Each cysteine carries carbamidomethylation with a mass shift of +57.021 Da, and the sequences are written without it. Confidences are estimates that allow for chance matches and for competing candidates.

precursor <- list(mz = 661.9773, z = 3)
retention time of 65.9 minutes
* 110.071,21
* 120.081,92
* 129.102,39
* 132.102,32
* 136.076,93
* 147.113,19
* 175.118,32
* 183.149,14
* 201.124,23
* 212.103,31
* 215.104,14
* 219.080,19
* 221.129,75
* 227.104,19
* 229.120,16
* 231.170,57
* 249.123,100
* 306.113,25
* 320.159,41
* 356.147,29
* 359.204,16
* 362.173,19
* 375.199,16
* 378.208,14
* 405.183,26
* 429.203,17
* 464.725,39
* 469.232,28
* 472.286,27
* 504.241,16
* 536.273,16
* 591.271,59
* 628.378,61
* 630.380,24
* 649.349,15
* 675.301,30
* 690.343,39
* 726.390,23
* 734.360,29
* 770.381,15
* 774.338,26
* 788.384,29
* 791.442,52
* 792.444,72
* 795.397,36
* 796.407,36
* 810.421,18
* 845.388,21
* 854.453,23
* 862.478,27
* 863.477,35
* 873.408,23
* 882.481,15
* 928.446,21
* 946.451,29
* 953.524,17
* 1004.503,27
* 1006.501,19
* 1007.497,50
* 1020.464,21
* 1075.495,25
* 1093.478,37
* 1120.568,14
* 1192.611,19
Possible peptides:
* VDFMQLMVDSQVSENNK [secure, 99%]
Elemental formula: C83H134N22O30S2
Monoisotopic mass: 1982.9078 Da
Matched intensity: 20%
Cleavages seen: 9 of 16
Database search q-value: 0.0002
Measured neutral mass: 1982.910 Da
Fragment matches: 120.081 imm(F), 129.102 y1-H2O+, 147.113 y1+, 215.104 b2+, 362.173 b3+, 375.199 y3+, 504.241 y4+, 591.271 y5+, 690.343 y6+, 734.360 b6+, 946.451 b8-H2O+, 1020.464 y9+
Looks chimeric with: KYDQLFPNLAYGVLSPR (3+), giving 175.118 y1+, 359.204 y3+, 472.286 y4+, 628.378 y6+, 791.442 y7+, 862.478 y8+, 1006.501 b8+

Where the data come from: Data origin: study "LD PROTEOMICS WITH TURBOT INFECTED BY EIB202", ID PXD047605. Derived from Scophthalmus maximus. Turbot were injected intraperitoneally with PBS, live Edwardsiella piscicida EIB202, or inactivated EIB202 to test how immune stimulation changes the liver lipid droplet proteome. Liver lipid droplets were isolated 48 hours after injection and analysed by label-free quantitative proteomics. Proteins were digested with trypsin. The instrument was Q Exactive HF, and the fragmentation method was HCD.